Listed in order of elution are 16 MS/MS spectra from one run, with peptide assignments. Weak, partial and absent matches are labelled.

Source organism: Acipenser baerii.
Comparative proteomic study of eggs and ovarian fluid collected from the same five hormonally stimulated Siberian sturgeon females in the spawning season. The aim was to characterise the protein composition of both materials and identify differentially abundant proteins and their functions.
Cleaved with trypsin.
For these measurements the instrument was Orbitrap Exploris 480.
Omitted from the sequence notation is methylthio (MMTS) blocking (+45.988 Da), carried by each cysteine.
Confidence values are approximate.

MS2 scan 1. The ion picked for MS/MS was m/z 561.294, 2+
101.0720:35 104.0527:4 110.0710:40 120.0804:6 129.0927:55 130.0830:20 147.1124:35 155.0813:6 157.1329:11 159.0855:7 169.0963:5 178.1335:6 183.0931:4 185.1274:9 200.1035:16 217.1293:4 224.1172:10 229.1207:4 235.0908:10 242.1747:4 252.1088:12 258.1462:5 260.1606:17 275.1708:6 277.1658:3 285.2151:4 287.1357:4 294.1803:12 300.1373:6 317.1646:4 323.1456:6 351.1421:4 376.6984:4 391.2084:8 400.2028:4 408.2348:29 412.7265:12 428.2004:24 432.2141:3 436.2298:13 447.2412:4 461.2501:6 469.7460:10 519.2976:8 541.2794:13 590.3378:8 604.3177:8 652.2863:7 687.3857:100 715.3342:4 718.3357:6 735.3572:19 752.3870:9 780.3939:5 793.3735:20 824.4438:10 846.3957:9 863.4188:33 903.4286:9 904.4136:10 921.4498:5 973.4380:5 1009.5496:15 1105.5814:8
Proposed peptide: IDLKENN[+0.9840]FK
Estimated confidence: 0.30
Runners-up: IDLKEN[+0.9840]NFK (0.25)
Neutral mass: 1120.573 Da
Peak assignments for the first candidate:
- 147.11: y1 +K
- 294.18: y2 +F
- 652.29: y5 +ENN[+0.9840]
- 780.39: y6 +K
- 447.24: y7^2+ +L
- 229.12: b2 +ID
- 120.08: imm. F

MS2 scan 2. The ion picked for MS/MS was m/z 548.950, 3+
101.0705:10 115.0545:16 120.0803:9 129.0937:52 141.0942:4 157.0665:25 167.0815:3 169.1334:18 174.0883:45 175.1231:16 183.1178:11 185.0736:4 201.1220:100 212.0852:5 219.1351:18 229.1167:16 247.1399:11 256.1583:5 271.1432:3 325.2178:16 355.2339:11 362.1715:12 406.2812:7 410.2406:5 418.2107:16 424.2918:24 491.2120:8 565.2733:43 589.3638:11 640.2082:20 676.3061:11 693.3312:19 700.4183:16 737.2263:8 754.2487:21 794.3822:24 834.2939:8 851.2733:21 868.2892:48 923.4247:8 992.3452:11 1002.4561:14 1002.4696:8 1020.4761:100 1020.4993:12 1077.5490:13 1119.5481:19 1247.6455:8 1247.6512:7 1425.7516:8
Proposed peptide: NSPVKVPETQFQN[+0.9840]R
Estimated confidence: 0.85
Runners-up: NSPVKVPETQFQ[+0.9840]NR (0.10)
Neutral mass: 1643.828 Da; Residues the ladder does not order: N1-V4, Q12-R14
Peak assignments for the first candidate:
- 418.21: y3 +QN[+0.9840]R
- 565.27: y4 +F
- 693.33: y5 +Q
- 794.38: y6 +T
- 923.42: y7 +E
- 1020.48: y8 +P
- 1119.55: y9 +V
- 1247.65: y10 +K
- 676.31: y5-NH3
- 1002.47: y8-H2O
- 1425.75: y12-H2O
- 174.09: a2
- 271.14: a3
- 424.29: internal PVKV
- 101.07: imm. Q
- 120.08: imm. F

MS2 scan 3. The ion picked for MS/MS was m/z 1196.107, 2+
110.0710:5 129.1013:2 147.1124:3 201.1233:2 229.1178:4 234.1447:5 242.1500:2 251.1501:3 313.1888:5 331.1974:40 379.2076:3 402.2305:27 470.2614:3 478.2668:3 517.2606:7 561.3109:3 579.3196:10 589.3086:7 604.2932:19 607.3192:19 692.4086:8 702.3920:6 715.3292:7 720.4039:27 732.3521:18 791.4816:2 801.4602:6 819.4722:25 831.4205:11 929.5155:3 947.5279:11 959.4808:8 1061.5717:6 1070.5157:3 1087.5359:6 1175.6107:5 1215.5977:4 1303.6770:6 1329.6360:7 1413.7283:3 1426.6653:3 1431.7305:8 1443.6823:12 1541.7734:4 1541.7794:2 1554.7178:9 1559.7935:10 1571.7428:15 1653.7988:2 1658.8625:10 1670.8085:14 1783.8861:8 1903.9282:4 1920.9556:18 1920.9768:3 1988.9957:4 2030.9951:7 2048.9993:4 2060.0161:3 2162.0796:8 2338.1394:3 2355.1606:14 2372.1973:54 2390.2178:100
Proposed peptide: EVLQHLVQNNQQQVQSDAPSK picked at isotope +1
Estimated confidence: 0.99
Neutral mass: 2390.199 Da (M+1 peak); Residues the ladder does not order: E1-V2
Peak assignments:
- 147.11: y1 +K
- 234.14: y2 +S
- 331.20: y3 +P
- 402.23: y4 +A
- 517.26: y5 +D
- 604.29: y6 +S
- 732.35: y7 +Q
- 831.42: y8 +V
- 959.48: y9 +Q
- 1087.54: y10 +Q
- 1215.60: y11 +Q
- 1329.64: y12 +N
- 1443.68: y13 +N
- 1571.74: y14 +Q
- 1670.81: y15 +V
- 1783.89: y16 +L
- 1920.96: y17 +H
- 2049.00: y18 +Q
- 2162.08: y19 +L
- 229.12: b2 +EV
- 470.26: b4 +LQ
- 607.32: b5 +H
- 720.40: b6 +L
- 819.47: b7 +V
- 947.53: b8 +Q
- 1061.57: b9 +N
- 1175.61: b10 +N
- 1303.68: b11 +Q
- 1431.73: b12 +Q
- 1559.79: b13 +Q
- 1658.86: b14 +V
- 1989.00: b17 +QSD
- 2060.02: b18 +A
- 129.10: y1-H2O
- 313.19: y3-H2O
- 715.33: y7-NH3
- 1070.52: y10-NH3
- 1426.67: y13-NH3
- 1554.72: y14-NH3
- 1653.80: y15-NH3
- 1903.93: y17-NH3
- 2031.00: y18-H2O
- 589.31: b5-H2O
- 702.39: b6-H2O
- 801.46: b7-H2O
- 929.52: b8-H2O
- 1413.73: b12-H2O
- 1541.78: b13-H2O
- 201.12: a2
- 692.41: a6
- 791.48: a7
- 2390.22: p
- 242.15: internal LQ
- 251.15: internal HL
- 379.21: internal LQH
- 110.07: imm. H

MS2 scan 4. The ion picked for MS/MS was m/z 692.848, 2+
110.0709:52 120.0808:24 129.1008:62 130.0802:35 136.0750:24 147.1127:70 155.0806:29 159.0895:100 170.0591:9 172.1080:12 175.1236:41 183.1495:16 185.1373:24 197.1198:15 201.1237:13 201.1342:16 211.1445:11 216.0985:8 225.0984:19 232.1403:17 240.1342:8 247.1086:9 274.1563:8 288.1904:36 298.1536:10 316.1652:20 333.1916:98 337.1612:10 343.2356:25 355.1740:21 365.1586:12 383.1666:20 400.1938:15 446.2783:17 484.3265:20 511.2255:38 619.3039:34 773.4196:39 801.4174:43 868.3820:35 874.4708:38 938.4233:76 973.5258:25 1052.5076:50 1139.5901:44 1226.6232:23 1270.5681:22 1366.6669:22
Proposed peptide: SASHQN[+0.9840]IEAIWK
Estimated confidence: 0.90
Neutral mass: 1383.681 Da; Residues the ladder does not order: S1-A2, N6-E8
Peak assignments:
- 147.11: y1 +K
- 333.19: y2 +W
- 446.28: y3 +I
- 874.47: y7
- 1139.59: y9 +HQ
- 1226.62: y10 +S
- 383.17: b4
- 511.23: b5 +Q
- 868.38: b8 +N[+0.9840]IE
- 1052.51: b10 +AI
- 316.17: y2-NH3
- 365.16: b4-H2O
- 355.17: a4
- 225.10: internal SH
- 110.07: imm. H
- 159.09: imm. W

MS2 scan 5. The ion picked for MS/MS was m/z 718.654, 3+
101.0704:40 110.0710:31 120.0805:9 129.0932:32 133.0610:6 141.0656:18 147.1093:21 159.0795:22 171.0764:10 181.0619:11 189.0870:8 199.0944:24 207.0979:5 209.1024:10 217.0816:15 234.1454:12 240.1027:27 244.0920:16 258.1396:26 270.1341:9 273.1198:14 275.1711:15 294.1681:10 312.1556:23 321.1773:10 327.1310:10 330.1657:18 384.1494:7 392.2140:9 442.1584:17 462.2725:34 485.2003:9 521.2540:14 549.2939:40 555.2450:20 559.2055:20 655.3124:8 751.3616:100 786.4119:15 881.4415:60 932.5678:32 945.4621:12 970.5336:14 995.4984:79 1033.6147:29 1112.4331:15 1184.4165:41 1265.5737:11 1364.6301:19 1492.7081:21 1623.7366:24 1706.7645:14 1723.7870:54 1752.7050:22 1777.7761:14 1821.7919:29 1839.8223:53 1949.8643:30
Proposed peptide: ADQDTMQVAADIATSSHVQK and a calcium ion in place of two protons (+37.947 Da), position not fixed by the fragments
Estimated confidence: 0.40
Neutral mass: 2152.940 Da
Peak assignments:
- 275.17: y2 +QK
- 786.41: y7
- 970.53: y9 +IA
- 1265.57: y12 +AAD[+37.9469]
- 1364.63: y13 +V
- 1492.71: y14 +Q
- 1623.74: y15 +M
- 1839.82: y17 +DT
- 1184.42: b11
- 1706.76: y16-H2O
- 1821.79: y17-H2O
- 1949.86: y18-H2O
- 159.08: a2
- 101.07: imm. Q
- 110.07: imm. H

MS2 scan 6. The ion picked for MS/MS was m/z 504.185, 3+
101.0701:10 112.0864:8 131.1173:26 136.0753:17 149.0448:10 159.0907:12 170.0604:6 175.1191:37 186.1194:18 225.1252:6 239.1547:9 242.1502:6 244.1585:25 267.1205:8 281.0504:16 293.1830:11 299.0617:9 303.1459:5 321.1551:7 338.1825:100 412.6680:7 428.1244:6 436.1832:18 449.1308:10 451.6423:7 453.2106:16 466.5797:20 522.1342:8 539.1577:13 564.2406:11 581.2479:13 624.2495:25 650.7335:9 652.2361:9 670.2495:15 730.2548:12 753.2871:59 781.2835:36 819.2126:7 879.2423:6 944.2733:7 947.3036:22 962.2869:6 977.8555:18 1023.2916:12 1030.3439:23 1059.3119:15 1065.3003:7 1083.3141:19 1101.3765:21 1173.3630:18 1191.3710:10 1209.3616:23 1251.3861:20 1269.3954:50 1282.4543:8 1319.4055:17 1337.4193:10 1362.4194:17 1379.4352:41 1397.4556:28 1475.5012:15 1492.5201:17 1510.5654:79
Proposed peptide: IQWGEECQDYR + a calcium ion in place of two protons (+37.947 Da) (site open)
Estimated confidence: 0.90
Neutral mass: 1509.533 Da
Peak assignments:
- 175.12: y1 +R
- 338.18: y2 +Y
- 453.21: y3 +D
- 449.13: y6^2+ +E[+37.9469]CQ
- 1083.31: y8 +GE
- 1269.40: y9 +W
- 1397.46: y10 +Q
- 242.15: b2 +IQ
- 781.28: b6
- 1173.36: b9 +CQD
- 321.16: y2-NH3
- 436.18: y3-NH3
- 564.24: y4-NH3
- 879.24: y6-H2O
- 1065.30: y8-H2O
- 1251.39: y9-H2O
- 1379.44: y10-H2O
- 225.13: b2-NH3
- 1319.41: b10-NH3
- 753.29: a6
- 101.07: imm. Q
- 112.09: imm. R-NH3
- 136.08: imm. Y
- 159.09: imm. W

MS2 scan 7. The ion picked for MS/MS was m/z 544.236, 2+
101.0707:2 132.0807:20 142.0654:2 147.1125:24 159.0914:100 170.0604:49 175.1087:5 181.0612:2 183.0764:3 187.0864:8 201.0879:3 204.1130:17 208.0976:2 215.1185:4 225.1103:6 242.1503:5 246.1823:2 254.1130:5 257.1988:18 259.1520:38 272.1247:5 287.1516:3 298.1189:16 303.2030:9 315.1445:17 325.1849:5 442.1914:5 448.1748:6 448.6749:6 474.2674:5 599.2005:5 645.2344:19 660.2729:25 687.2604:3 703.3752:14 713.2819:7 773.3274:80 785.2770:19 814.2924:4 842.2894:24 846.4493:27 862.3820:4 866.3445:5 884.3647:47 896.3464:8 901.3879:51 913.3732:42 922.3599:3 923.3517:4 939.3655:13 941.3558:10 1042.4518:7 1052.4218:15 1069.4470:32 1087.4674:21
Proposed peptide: WQICADGVK + a sodium ion in place of a proton (+21.982 Da) (site open)
Estimated confidence: 0.90
Neutral mass: 1086.457 Da
Peak assignments:
- 147.11: y1 +K
- 246.18: y2 +V
- 303.20: y3 +G
- 773.33: y7
- 901.39: y8 +Q
- 315.14: b2 +WQ
- 785.28: b6
- 842.29: b7 +G
- 941.36: b8 +V
- 884.36: y8-NH3
- 442.19: y8-H2O^2+
- 298.12: b2-NH3
- 923.35: b8-H2O
- 287.15: a2
- 814.29: a7
- 1087.47: p
- 242.15: internal QI
- 101.07: imm. Q
- 159.09: imm. W

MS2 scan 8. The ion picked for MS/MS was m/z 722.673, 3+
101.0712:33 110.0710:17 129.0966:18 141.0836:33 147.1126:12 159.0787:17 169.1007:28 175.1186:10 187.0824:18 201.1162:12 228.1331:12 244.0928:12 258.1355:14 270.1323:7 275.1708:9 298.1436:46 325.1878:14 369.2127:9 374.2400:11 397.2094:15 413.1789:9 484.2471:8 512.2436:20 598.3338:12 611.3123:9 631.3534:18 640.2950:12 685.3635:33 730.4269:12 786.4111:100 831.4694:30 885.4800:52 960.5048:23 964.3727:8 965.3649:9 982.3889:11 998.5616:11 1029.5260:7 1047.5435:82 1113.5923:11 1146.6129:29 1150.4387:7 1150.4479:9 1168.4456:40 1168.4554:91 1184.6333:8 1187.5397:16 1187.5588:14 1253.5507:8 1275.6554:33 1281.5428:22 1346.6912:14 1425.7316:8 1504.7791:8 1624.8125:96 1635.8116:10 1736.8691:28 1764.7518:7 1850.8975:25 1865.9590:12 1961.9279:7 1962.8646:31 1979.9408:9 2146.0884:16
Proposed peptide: unassigned
Neutral mass: 2164.997 Da

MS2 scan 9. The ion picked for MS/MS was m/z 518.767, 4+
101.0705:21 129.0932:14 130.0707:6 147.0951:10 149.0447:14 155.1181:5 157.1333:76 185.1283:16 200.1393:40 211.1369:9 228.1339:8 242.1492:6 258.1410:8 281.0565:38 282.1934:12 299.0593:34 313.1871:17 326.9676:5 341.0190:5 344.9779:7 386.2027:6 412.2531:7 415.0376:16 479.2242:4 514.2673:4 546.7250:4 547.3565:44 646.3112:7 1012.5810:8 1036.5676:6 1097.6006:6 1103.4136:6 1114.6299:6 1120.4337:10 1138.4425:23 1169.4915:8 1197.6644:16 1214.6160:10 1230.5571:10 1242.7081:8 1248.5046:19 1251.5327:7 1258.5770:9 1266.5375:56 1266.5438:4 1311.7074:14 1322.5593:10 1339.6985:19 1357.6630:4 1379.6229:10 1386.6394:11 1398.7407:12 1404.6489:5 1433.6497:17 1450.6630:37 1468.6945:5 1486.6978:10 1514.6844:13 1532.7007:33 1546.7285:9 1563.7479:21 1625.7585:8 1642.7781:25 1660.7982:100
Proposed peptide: unknown
Neutral mass: 2071.039 Da

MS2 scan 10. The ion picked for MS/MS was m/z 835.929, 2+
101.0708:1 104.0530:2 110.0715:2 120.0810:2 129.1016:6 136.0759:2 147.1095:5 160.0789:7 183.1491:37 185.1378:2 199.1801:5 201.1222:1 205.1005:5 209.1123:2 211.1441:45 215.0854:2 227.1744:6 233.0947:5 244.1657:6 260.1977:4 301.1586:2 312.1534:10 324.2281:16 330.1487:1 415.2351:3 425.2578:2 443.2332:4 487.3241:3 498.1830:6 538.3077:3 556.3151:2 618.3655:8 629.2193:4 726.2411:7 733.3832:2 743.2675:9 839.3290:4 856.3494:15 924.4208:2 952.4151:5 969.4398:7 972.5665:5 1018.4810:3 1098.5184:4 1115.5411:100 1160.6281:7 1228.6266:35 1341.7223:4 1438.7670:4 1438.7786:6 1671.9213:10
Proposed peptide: MTPILPD[-18.0106]STDMNILK
Estimated confidence: 0.35
Runners-up: MTPILPDST[-18.0106]DMNILK (0.30); MTPILPDS[-18.0106]TDMNILK (0.20); MTPILPDSTD[-18.0106]MNILK (0.05)
Neutral mass: 1669.843 Da
Peak assignments for the first candidate:
- 260.20: y2 +LK
- 487.32: y4 +NI
- 618.37: y5 +M
- 1018.48: y9
- 1115.54: y10 +P
- 1228.63: y11 +L
- 1341.72: y12 +I
- 1438.77: y13 +P
- 233.09: b2 +MT
- 330.15: b3 +P
- 443.23: b4 +I
- 556.32: b5 +L
- 129.10: y1-H2O
- 1098.52: y10-NH3
- 215.09: b2-H2O
- 538.31: b5-H2O
- 205.10: a2
- 415.24: a4
- 183.15: internal PI-CO
- 199.18: internal IL-CO
- 211.14: internal PI
- 227.17: internal IL
- 324.23: internal PIL
- 498.18: internal PD[-18.0106]STD
- 104.05: imm. M

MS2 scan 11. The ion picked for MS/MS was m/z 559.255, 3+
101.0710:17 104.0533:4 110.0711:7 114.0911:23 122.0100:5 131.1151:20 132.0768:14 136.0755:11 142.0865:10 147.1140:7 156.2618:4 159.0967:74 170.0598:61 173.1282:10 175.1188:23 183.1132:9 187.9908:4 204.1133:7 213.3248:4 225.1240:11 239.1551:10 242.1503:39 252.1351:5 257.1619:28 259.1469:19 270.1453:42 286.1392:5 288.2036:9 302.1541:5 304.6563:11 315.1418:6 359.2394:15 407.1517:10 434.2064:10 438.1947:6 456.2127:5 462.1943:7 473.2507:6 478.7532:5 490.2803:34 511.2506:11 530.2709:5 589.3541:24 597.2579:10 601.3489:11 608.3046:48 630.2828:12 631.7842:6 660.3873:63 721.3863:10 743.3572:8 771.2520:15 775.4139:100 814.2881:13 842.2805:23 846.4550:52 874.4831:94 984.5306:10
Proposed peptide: WQVCADAILPSNYK with a sodium ion in place of a proton (+21.982 Da) (unlocalised)
Estimated confidence: 0.40
Neutral mass: 1674.743 Da
Peak assignments:
- 147.11: y1 +K
- 511.25: y4 +SNY
- 608.30: y5 +P
- 304.66: y5^2+
- 721.39: y6 +L
- 631.78: y11^2+
- 315.14: b2 +WQ
- 771.25: b6
- 842.28: b7 +A
- 101.07: imm. Q
- 136.08: imm. Y

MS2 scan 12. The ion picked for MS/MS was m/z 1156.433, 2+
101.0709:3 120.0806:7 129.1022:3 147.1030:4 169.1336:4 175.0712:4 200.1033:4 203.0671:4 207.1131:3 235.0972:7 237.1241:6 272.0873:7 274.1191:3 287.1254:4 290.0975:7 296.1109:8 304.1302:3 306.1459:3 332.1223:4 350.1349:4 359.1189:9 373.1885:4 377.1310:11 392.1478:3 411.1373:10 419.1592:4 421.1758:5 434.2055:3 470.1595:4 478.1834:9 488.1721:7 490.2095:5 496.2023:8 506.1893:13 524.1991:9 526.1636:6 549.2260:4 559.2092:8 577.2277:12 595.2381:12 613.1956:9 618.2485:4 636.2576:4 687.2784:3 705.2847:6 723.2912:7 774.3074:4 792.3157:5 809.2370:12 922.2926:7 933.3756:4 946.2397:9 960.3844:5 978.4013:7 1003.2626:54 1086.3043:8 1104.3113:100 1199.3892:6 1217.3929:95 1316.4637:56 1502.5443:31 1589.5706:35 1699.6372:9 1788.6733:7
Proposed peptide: SSDSFAQSWVITGD[-18.0106]SCSDDCK
Estimated confidence: 0.60
Runners-up: SSDSFAQSWVITGDS[-18.0106]CSDDCK (0.30)
Neutral mass: 2310.851 Da
Peak assignments for the first candidate:
- 296.11: y2 +CK
- 411.14: y3 +D
- 526.16: y4 +D
- 613.20: y5 +S
- 946.24: y8 +D[-18.0106]SC
- 1003.26: y9 +G
- 1104.31: y10 +T
- 1217.39: y11 +I
- 1316.46: y12 +V
- 1502.54: y13 +W
- 1589.57: y14 +S
- 1788.67: y16 +AQ
- 175.07: b2 +SS
- 290.10: b3 +D
- 377.13: b4 +S
- 524.20: b5 +F
- 595.24: b6 +A
- 723.29: b7 +Q
- 129.10: y1-H2O
- 1086.30: y10-H2O
- 1199.39: y11-H2O
- 1699.64: y15-H2O
- 272.09: b3-H2O
- 359.12: b4-H2O
- 506.19: b5-H2O
- 577.23: b6-H2O
- 705.28: b7-H2O
- 792.32: b8-H2O
- 978.40: b9-H2O
- 496.20: a5
- 200.10: internal AQ
- 203.07: internal SD
- 274.12: internal SW
- 306.15: internal SFA
- 332.12: internal DSF-H2O
- 350.13: internal DSF
- 373.19: internal SWV
- 434.21: internal SFAQ
- 101.07: imm. Q
- 120.08: imm. F

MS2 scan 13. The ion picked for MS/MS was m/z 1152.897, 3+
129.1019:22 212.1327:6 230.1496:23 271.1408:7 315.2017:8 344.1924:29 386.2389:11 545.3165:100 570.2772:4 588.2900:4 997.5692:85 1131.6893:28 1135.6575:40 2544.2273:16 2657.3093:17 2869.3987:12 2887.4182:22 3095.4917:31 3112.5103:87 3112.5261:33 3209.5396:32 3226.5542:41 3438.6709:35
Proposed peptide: TKNPETEIVEILHHLVQNNQEQVHSDAPAK + a calcium ion in place of two protons (+37.947 Da) (site open)
Estimated confidence: 0.40
Neutral mass: 3455.669 Da
Peak assignments:
- 315.20: y3 +PAK
- 386.24: y4 +A
- 2544.23: y22
- 2657.31: y23 +I
- 2887.42: y25 +TE
- 230.15: b2 +TK
- 344.19: b3 +N
- 2869.40: b24
- 129.10: y1-H2O
- 3095.49: y27-H2O
- 3209.54: y28-H2O
- 570.28: internal PETEI

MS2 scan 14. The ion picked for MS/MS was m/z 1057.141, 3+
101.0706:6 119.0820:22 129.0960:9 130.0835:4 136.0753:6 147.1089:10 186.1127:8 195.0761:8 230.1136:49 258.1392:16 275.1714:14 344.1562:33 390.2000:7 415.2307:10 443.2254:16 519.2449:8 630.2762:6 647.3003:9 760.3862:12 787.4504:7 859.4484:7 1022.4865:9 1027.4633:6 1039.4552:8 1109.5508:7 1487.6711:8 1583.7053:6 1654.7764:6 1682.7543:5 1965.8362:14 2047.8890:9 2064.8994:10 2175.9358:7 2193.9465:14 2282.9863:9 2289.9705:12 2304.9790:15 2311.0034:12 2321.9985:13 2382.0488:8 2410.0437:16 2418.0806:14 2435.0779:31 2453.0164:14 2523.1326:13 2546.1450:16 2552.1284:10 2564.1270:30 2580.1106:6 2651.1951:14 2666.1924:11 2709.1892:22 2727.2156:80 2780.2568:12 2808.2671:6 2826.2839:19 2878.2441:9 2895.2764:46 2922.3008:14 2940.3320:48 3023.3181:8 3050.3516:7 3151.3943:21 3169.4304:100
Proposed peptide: TQNVYELQEDGVQGVCQTSYVIQEDQK and a sodium ion in place of a proton (+21.982 Da), position not fixed by the fragments
Estimated confidence: 0.90
Neutral mass: 3168.401 Da
Peak assignments:
- 275.17: y2 +QK
- 390.20: y3 +D
- 519.24: y4 +E
- 647.30: y5 +Q
- 760.39: y6 +I
- 859.45: y7 +V
- 1109.55: y9 +SY
- 1487.67: y12 +CQT
- 2064.90: y18
- 2193.95: y19 +E
- 2322.00: y20 +Q
- 2435.08: y21 +L
- 2564.13: y22 +E
- 2727.22: y23 +Y
- 2826.28: y24 +V
- 2940.33: y25 +N
- 230.11: b2 +TQ
- 344.16: b3 +N
- 443.23: b4 +V
- 1583.71: b14
- 1682.75: b15 +V
- 2311.00: b20
- 2410.04: b21 +V
- 2523.13: b22 +I
- 2651.20: b23 +Q
- 2780.26: b24 +E
- 2895.28: b25 +D
- 3023.32: b26 +Q
- 630.28: y5-NH3
- 2047.89: y18-NH3
- 2175.94: y19-H2O
- 2304.98: y20-NH3
- 2418.08: y21-NH3
- 2546.15: y22-H2O
- 2709.19: y23-H2O
- 2808.27: y24-H2O
- 2922.30: y25-H2O
- 3050.35: y26-H2O
- 2878.24: b25-NH3
- 415.23: a4
- 1654.78: a15
- 2282.99: a20
- 2382.05: a21
- 3169.43: p
- 101.07: imm. Q
- 136.08: imm. Y

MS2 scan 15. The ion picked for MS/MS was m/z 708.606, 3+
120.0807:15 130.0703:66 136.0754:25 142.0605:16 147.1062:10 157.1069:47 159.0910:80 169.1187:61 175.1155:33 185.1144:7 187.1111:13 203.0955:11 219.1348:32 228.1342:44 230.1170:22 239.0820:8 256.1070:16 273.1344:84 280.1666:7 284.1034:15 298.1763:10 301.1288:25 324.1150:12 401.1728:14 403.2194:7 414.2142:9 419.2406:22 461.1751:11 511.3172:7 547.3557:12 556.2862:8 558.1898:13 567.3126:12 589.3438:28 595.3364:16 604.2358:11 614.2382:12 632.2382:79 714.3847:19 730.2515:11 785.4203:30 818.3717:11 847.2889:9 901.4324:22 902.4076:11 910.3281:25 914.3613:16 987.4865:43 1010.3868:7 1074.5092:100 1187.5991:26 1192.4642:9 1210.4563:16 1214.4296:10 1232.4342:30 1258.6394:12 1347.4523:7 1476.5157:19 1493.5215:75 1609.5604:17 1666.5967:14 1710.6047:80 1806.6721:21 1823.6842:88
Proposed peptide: NWLTDFDWNYDGNHCR plus a sodium ion in place of a proton (+21.982 Da), site not determined
Estimated confidence: 0.90
Neutral mass: 2122.796 Da
Peak assignments:
- 175.12: y1 +R
- 324.12: y2 +C
- 461.18: y3 +H
- 632.24: y5 +GN
- 910.33: y7 +YD
- 1210.46: y9 +WN
- 1347.45: y10 +D[+21.9819]
- 1609.56: y12 +DF
- 1710.60: y13 +T
- 1823.68: y14 +L
- 301.13: b2 +NW
- 414.21: b3 +L
- 914.36: b7
- 157.11: y1-H2O
- 558.19: y4-NH3
- 1476.52: y11-H2O
- 847.29: y13-NH3^2+
- 1806.67: y14-NH3
- 284.10: b2-NH3
- 273.13: a2
- 120.08: imm. F
- 136.08: imm. Y
- 159.09: imm. W

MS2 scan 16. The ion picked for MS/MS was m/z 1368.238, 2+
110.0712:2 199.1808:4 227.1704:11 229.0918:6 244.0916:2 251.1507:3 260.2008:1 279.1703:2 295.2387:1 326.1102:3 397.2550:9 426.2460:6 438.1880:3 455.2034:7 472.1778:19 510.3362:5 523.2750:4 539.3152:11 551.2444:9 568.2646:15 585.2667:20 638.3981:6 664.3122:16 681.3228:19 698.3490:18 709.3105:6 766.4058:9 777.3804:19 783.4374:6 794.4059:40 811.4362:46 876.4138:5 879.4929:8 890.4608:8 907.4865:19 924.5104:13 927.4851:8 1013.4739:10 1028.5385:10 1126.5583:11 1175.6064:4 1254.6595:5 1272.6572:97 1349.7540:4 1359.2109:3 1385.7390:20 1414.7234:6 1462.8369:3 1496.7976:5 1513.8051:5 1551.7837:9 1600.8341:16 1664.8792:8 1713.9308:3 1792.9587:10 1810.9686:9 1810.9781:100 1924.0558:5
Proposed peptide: LLINNNEIPLSQLPFTDSSGAIHIK picked at isotope +1
Estimated confidence: 0.99
Neutral mass: 2734.461 Da (M+1 peak); Residues the ladder does not order: I3-E7, D17-S19, G20-A21, I24-K25
Peak assignments:
- 260.20: y2 +IK
- 397.26: y3 +H
- 510.34: y4 +I
- 638.40: y6 +GA
- 927.49: y9 +DSS
- 1028.54: y10 +T
- 1175.61: y11 +F
- 1272.66: y12 +P
- 1385.74: y13 +L
- 1513.81: y14 +Q
- 1600.83: y15 +S
- 1713.93: y16 +L
- 1810.97: y17 +P
- 1924.06: y18 +I
- 1254.66: y23^2+
- 811.44: b7
- 924.51: b8 +I
- 1349.75: b12
- 1462.84: b13 +L
- 1496.80: y14-NH3
- 1792.96: y17-H2O
- 794.41: b7-NH3
- 907.49: b8-NH3
- 199.18: a2
- 783.44: a7
- 1359.21: p-NH3^2+
- 229.09: internal NN
- 244.09: internal NE
- 251.15: internal IH
- 472.18: internal NNNE
- 539.32: internal PLSQL
- 110.07: imm. H